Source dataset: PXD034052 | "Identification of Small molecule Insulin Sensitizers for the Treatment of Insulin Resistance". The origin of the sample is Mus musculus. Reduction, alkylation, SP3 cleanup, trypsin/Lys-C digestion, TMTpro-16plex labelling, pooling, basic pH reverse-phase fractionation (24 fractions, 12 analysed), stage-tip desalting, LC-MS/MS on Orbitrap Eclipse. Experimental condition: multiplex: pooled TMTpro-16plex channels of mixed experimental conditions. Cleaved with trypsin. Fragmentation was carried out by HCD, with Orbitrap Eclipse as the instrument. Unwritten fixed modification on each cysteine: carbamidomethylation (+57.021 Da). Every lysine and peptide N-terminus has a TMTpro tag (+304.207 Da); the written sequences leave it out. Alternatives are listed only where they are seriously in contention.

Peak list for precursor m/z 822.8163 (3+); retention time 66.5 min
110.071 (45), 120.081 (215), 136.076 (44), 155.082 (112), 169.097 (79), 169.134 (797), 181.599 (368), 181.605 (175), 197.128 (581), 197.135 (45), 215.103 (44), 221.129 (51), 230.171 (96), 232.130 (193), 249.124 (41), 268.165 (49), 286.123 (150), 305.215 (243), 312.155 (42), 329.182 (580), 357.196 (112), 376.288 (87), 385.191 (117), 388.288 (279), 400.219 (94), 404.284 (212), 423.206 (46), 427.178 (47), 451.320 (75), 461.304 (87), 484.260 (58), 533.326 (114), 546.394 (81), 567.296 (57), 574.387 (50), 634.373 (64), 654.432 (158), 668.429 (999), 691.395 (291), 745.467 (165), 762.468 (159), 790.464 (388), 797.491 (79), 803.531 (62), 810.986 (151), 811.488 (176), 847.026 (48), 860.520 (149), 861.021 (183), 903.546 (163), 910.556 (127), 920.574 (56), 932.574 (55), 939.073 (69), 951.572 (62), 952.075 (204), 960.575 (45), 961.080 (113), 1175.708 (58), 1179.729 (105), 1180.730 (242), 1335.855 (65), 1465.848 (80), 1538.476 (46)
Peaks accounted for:
- 232.130: y2+ +VN
- 329.182: y3+ +P
- 400.219: y4+ +A
- 404.284: b1+ +V
- 533.326: b2+ +E
- 634.373: b3+ +T
- 691.395: b4+ +G
- 790.464: b5+ +V
- 903.546: b6+ +L
- 1335.855: b7+ +K
- 668.429: b7++
- 745.467: b9++ +PG
- 810.986: b10++ +M
- 860.520: b11++ +V
- 960.575: b13++ +VT
- 215.103: y2-NH3+
- 312.155: y3-NH3+
- 951.572: b13-H2O++
- 376.288: a1+
- 762.468: a5+
- 155.082: internal PG
- 169.097: internal AP
- 169.134: internal PV-CO
- 197.128: internal PV
- 221.129: internal TF-CO
- 249.124: internal TF
- 268.165: internal APV
- 286.123: internal PGM
- 385.191: internal PGMV
- 484.260: internal PGMVV
- 546.394: internal LK
- 120.081: imm(F)
- 305.215: tag ion
- 811.488: b10++ M+1
- 861.021: b11++ M+1
Rank 1: VETGVLKPGMVVTFAPVN
Conf.: 0.99
Elemental formula: C101[13C]14H190N22[15N]4O30S
Calculated mass: 2465.4213 Da
Precursor mass error: +2.3 ppm
Bond coverage: 14 of 17
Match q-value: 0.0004
Source protein: Elongation factor 1-alpha 1 (Eef1a1, P10126)
Position in protein: 267-284
Species: Mus musculus
Measured neutral mass: 2465.427 Da